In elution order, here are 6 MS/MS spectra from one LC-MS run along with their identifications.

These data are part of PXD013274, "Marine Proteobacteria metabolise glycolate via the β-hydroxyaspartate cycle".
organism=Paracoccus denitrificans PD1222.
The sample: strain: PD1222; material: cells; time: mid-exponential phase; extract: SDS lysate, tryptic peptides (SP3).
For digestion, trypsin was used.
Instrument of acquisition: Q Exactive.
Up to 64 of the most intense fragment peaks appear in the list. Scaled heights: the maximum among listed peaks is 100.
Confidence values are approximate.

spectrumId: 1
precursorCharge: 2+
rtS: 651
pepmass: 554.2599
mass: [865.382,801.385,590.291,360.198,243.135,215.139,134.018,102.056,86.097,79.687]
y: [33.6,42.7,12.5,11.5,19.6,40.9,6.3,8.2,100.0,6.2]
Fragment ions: 360.198 y3 +GQR | 590.291 y5 +TE | 865.382 y8 +GAM(+15.99) | 243.135 b2 +IE | 801.385 y8-CH4SO | 215.139 a2 | 86.097 immonium L/I | 102.056 immonium E
Matches:
- IEGAM(+15.99)TEGQR (90%)
Molecular formula: C43H74N14O18S
Calculated monoisotopic mass: 1106.5026 Da
Precursor mass error: +2.4 ppm
Cleavages seen: 3 of 9
Organism: Paracoccus denitrificans

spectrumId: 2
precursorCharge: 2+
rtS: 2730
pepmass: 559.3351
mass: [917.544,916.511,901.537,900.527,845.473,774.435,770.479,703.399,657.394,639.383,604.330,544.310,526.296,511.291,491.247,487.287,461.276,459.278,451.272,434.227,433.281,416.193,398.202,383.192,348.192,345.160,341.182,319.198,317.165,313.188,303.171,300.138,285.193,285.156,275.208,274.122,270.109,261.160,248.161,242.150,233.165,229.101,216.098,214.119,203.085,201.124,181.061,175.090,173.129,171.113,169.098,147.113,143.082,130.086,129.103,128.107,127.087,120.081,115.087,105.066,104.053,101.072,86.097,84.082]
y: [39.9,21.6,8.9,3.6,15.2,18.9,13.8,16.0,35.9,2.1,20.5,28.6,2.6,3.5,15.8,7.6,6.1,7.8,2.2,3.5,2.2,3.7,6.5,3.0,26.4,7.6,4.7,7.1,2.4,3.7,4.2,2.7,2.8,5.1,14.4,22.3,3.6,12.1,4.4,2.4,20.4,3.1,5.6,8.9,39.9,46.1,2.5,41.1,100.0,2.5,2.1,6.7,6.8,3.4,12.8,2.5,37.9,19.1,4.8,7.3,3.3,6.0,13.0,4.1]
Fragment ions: 147.113 y1 +K | 275.208 y2 +K | 487.287 y4 +PD | 544.310 y5 +G | 657.394 y6 +I | 770.479 y7 +I | 917.544 y8 +F | 459.278 y8 2+ | 201.124 b2 +TV | 348.192 b3 +F | 461.276 b4 +I | 129.103 y1-H2O | 130.086 y1-NH3 | 526.296 y5-H2O | 639.383 y6-H2O | 900.527 y8-NH3 | 173.129 a2 | 433.281 a4 | 171.113 int. IG | 233.165 int. FI-CO | 261.160 int. FI | 270.109 int. GPD | 341.182 int. PDK | 383.192 int. IGPD | 398.202 int. GPDK | 84.082 immonium K-NH3 | 86.097 immonium L/I | 120.081 immonium F
Matches:
- TVFIIGPDKK (99%)
Molecular formula: C53H88N12O14
Calculated monoisotopic mass: 1116.6543 Da
Precursor mass error: +1.2 ppm
Cleavages seen: 7 of 9
Organism: Paracoccus denitrificans
Further peaks fit a co-eluting peptide: AMAAAVLGDATK (2+), giving 203.085 b2 | 248.161 y2 | 274.122 b3 | 319.198 y3 | 345.160 b4 | 434.227 y4 | 491.247 y5 | 604.330 y6 | 703.399 y7 | 774.435 y8 | 845.473 y9 | 916.511 y10

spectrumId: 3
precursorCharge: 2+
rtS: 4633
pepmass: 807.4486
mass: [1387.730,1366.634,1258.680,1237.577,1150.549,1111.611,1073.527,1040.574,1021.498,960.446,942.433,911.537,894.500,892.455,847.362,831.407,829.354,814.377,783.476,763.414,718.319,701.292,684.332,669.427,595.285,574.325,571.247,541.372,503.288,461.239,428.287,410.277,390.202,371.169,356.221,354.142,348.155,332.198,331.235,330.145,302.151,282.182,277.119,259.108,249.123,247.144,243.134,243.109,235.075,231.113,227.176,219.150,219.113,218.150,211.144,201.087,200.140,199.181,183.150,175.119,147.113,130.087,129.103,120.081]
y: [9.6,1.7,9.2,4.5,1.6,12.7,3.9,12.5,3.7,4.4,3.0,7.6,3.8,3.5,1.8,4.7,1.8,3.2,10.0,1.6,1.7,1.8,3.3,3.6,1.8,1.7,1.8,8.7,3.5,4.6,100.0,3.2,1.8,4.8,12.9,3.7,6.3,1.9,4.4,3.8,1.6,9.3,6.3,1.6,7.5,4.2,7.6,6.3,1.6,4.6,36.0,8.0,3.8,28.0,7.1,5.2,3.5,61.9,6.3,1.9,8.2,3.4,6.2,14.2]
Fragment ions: 147.113 y1 +K | 218.150 y2 +A | 331.235 y3 +I | 428.287 y4 +P | 541.372 y5 +I | 669.427 y6 +Q | 783.476 y7 +N | 911.537 y8 +Q | 1040.574 y9 +E | 1111.611 y10 +A | 1258.680 y11 +F | 1387.730 y12 +E | 227.176 b2 +LI | 356.221 b3 +E | 503.288 b4 +F | 574.325 b5 +A | 1073.527 b9 | 129.103 y1-H2O | 130.087 y1-NH3 | 200.140 y2-H2O | 410.277 y4-H2O | 894.500 y8-NH3 | 199.181 a2 | 183.150 int. IP-CO | 201.087 int. AE | 211.144 int. IP | 219.113 int. FA | 243.109 int. QN | 243.134 int. IE | 249.123 int. EF-CO | 259.108 int. EF-H2O | 277.119 int. EF | 282.182 int. PIA | 330.145 int. EFA-H2O | 348.155 int. EFA | 371.169 int. QNQ | 390.202 int. IEF | 461.239 int. IEFA | 120.081 immonium F
Matches:
- LIEFAEQNQIPIAK (99%)
Molecular formula: C74H120N18O22
Calculated monoisotopic mass: 1612.8825 Da
Precursor mass error: +0.1 ppm
Cleavages seen: 12 of 13
Organism: Paracoccus denitrificans

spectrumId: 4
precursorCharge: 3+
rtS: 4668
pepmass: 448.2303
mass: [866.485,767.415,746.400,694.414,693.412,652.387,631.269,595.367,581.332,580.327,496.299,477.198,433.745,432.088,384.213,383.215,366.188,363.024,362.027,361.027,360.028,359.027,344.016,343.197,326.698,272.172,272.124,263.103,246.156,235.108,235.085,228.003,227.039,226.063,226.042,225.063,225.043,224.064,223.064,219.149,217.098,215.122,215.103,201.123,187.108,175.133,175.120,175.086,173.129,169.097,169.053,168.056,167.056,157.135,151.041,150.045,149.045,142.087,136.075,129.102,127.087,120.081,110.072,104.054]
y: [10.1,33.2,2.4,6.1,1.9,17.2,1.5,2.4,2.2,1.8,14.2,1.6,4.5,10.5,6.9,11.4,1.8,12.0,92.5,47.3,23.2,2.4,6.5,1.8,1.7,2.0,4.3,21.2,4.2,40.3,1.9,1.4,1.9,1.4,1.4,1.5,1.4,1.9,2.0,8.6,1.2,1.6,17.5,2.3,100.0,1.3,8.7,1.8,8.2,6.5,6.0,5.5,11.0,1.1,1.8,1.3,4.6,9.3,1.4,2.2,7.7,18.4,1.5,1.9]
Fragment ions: 175.120 y1 +R | 246.156 y2 +A | 383.215 y3 +H | 496.299 y4 +L | 595.367 y5 +V | 652.387 y6 +G | 326.698 y6 2+ | 767.415 y7 +D | 384.213 y7 2+ | 866.485 y8 +V | 433.745 y8 2+ | 215.103 b2 +DV | 477.198 b4 +DF | 366.188 y3-NH3 | 187.108 a2 | 235.108 int. DF-CO | 263.103 int. DF | 272.124 int. VDG | 110.072 immonium H | 120.081 immonium F
Matches:
- DVDFVDGVLHAR (99%)
Molecular formula: C59H91N17O19
Calculated monoisotopic mass: 1341.6677 Da
Precursor mass error: +1.0 ppm
Cleavages seen: 9 of 11
Organism: Paracoccus denitrificans

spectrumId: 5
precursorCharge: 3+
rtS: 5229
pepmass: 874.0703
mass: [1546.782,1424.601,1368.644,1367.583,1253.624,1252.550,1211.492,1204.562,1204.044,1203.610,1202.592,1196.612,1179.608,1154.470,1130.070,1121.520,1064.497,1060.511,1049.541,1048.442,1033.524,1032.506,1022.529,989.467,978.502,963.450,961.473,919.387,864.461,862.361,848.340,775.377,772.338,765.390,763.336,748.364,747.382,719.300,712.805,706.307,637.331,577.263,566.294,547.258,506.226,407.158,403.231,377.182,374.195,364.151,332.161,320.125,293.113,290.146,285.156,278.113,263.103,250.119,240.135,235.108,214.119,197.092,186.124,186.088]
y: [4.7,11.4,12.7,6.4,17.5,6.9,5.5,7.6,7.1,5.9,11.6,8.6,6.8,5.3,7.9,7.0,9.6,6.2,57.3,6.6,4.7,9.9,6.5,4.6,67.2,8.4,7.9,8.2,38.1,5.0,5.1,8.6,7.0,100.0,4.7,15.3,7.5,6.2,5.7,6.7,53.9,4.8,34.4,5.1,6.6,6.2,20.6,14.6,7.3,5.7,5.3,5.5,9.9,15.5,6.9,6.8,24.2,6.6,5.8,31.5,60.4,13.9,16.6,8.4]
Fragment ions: 290.146 y2 +DR | 403.231 y3 +L | 566.294 y4 +Y | 637.331 y5 +A | 765.390 y6 +Q | 864.461 y7 +V | 978.502 y8 +N | 1049.541 y9 +A | 1196.612 y10 +F | 1253.624 y11 +G | 1204.044 y21 2+ | 214.119 b2 +VN | 377.182 b3 +Y | 506.226 b4 +E | 577.263 b5 +A | 706.307 b6 +E | 963.450 b8 +KE | 1064.497 b9 +T | 1121.520 b10 +G | 1252.550 b11 +M | 1367.583 b12 +D | 1424.601 b13 +G | 712.805 b13 2+ | 747.382 y6-H2O | 748.364 y6-NH3 | 374.195 y6-H2O 2+ | 961.473 y8-NH3 | 1032.506 y9-NH3 | 197.092 b2-NH3 | 186.124 a2 | 186.088 int. AN | 235.108 int. AY | 250.119 int. NY-CO | 278.113 int. NY | 285.156 int. ANV | 293.113 int. YE | 320.125 int. DGF | 364.151 int. YEA | 407.158 int. NYE
Matches:
- VNYEAEKETGMDGFANVQAYLDR (99%)
Molecular formula: C113H170N30O40S
Calculated monoisotopic mass: 2619.1911 Da
Precursor mass error: -0.8 ppm
Cleavages seen: 19 of 22
Organism: Paracoccus denitrificans

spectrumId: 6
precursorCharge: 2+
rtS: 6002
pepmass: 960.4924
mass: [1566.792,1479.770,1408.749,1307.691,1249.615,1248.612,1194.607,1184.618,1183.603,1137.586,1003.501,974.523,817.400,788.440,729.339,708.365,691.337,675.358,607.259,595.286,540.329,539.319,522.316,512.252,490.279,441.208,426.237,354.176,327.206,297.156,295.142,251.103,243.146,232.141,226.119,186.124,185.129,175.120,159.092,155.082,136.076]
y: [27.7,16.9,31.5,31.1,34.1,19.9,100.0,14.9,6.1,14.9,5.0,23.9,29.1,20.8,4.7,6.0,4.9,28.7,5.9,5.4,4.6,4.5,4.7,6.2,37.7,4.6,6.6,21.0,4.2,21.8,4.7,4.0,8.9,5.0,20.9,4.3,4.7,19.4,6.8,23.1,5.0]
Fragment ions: 175.120 y1 +R | 490.279 y4 +PFA | 675.358 y6 +GQ | 788.440 y7 +I | 974.523 y8 +W | 1137.586 y9 +Y | 1194.607 y10 +G | 1307.691 y11 +I | 1408.749 y12 +T | 1479.770 y13 +A | 1566.792 y14 +S | 155.082 b2 +GP | 226.119 b3 +A | 354.176 b4 +Q | 441.208 b5 +S | 512.252 b6 +A | 595.286 b7-H2O | 708.365 b8-H2O | 297.156 int. PAQ | 136.076 immonium Y | 159.092 immonium W
Matches:
- GPAQSATIGYWIGQPFAR (99%)
Molecular formula: C89H130N24O24
Calculated monoisotopic mass: 1918.9690 Da
Precursor mass error: +0.7 ppm
Cleavages seen: 13 of 17
Organism: Paracoccus denitrificans